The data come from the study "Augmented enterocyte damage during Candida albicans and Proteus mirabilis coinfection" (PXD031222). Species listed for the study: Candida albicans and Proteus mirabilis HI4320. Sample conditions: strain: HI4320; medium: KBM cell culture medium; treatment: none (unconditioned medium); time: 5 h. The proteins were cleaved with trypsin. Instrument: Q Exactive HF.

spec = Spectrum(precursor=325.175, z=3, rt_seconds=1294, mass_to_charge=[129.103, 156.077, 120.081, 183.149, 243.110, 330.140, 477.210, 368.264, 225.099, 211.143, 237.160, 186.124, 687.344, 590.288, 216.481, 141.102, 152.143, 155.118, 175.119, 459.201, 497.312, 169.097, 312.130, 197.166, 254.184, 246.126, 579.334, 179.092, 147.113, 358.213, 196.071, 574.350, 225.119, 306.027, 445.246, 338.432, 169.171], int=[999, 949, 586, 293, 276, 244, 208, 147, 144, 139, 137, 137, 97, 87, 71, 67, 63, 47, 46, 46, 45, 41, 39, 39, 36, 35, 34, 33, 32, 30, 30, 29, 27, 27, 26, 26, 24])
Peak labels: {"y1": 156.077, "y2": 243.110, "y3": 330.140, "y4": 477.210, "y5": 590.288, "y6": 687.344, "b5": 497.312, "y2-18": 225.099, "y3-18": 312.130, "y4-18": 459.201, "internal PL-28": 183.149, "internal GK": 186.124, "internal PL": 211.143, "internal PLF": 358.213, "internal PLFS": 445.246, "imm F": 120.081}
Top candidate: TGKPLFSSH
How sure: 99%
Other candidates: none found
Mods: none; Molecular formula: C44H68N12O13; Bond coverage: 6 of 8; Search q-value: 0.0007; From protein: Fructose-bisphosphate aldolase (fbaA, B4EUH9)